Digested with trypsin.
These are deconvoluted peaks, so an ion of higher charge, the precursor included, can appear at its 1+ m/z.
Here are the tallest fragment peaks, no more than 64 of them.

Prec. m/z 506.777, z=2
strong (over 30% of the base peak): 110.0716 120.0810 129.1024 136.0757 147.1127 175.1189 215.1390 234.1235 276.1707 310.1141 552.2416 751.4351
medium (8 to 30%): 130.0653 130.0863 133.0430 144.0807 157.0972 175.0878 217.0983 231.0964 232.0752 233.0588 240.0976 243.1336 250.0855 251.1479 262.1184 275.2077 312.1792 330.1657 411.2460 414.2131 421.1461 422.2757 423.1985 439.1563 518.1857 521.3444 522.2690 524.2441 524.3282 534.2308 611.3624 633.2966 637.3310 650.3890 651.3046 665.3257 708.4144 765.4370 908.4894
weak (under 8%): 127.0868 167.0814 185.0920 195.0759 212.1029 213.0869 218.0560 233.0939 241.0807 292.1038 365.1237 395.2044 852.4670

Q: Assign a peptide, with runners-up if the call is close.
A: NFTEVFKK
How sure: confident

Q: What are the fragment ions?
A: 120.0810: imm(F); 129.1024: y1-H2O; 130.0863: y1-NH3; 147.1127: y1; 234.1235: a2; 262.1184: b2; 275.2077: y2; 330.1657: int. TEV; 422.2757: y3; 521.3444: y4; 650.3890: y5; 751.4351: y6

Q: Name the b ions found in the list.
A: b2.

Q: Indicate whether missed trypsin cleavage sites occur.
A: After K7; 1 in total.